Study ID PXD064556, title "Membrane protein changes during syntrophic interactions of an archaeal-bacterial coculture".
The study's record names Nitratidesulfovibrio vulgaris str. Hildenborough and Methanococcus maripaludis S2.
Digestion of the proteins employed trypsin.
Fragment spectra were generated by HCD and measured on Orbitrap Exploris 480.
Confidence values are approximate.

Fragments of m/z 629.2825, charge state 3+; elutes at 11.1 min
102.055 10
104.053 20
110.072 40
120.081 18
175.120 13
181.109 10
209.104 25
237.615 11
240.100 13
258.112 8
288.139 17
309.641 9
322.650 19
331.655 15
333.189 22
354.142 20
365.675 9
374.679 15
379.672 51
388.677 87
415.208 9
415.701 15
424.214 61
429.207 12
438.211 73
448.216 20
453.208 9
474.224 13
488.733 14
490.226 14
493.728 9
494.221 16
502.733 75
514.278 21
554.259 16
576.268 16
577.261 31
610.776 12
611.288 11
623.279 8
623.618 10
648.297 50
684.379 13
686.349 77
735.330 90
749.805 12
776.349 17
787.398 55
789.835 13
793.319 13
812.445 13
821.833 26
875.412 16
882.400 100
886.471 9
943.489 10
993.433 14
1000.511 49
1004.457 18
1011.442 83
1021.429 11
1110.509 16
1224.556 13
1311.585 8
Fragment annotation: y(1) +R (175.120), y(3) +AS (333.189), y(4) +D (448.216), y(5) +E (577.261), y(6) +A (648.297), y(7) +S (735.330), y(8) +F (882.400), y(9) +E (1011.442), y(10) +V (1110.509), y(11) +N (1224.556), y(12) +S (1311.585), b(2) +HA (209.104), b(5) +AGH (474.224), b(5) 2+ (237.615), b(6) 2+ +T (288.139), b(7) 2+ +S (331.655), b(8) +N (776.349), b(8) 2+ (388.677), b(9) +V (875.412), b(9) 2+ (438.211), b(10) +E (1004.457), b(10) 2+ (502.733), b(11) 2+ +F (576.268), y(9)-H2O (993.433), b(7)-H2O 2+ (322.650), b(8)-H2O 2+ (379.672), b(9)-H2O 2+ (429.207), b(10)-H2O 2+ (493.728), b(10)-NH3 2+ (494.221), b(12)-H2O 2+ (610.776), a(2) (181.109), p-H2O 3+ (623.279), p-NH3 3+ (623.618), immonium E (102.055), immonium H (110.072), immonium F (120.081)
Proposed peptides:
1. HAAGHTSNVEFSAEDASR | 90%
Elemental formula: C77H116N26O30 | Precursor mass error: -5.0 ppm | Explained intensity: 65% | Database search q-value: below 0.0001 | Precursor neutral mass: 1884.826 Da | Stretches of unproven order: H1-A2, A3-H5, A16-S17